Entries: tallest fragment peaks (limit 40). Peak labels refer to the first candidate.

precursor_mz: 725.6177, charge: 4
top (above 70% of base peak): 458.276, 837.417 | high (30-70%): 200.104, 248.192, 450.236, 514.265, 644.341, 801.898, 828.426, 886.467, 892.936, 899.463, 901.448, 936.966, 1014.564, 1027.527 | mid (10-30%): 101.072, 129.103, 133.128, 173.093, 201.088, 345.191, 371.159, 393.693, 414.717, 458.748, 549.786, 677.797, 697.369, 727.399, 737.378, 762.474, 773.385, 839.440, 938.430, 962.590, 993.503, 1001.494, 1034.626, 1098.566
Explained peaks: y15++ 837.417 | b4 458.276 | b8 828.426 | y17++ 936.966 | y16++ 901.448 | y14++ 801.898 | b9 899.463 | y16-NH3++ 892.936 | y8 886.467 | b9++ 450.236 | y9 1014.564 | b10++ 514.265 | int(AQ) 200.104 | y6 644.341 | b10 1027.527 | b8++ 414.717 | b11++ 549.786 | int(AE) 201.088 | y7 773.385 | Imm-Q 101.072 | y13++ 737.378 | int(AE-CO) 173.093 | b11 1098.566 | int(PGTD) 371.159 | b3 345.191
Candidate peptides:
* STRIPGTDAQAQAEDMNVKLEGEPSVR: 99%
Protein match: Mitotic deacetylase-associated SANT domain protein (MIDEAS, Q6PJG2) | Organism: Homo sapiens | Order not shown by the fragments: S1-R3, P5-D8, D15-V18, G22-R27

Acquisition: The specimen is from Homo sapiens. Experimental condition: extract: whole proteome; method: triplex SILAC (light/medium/heavy), basic reversed-phase fractionation, Q Exactive; silac mix: light DMSO, medium lenalidomide 1 uM, heavy lenalidomide 10 uM; fraction: 20. Peptides were generated by digestion with trypsin. Fragmentation: HCD.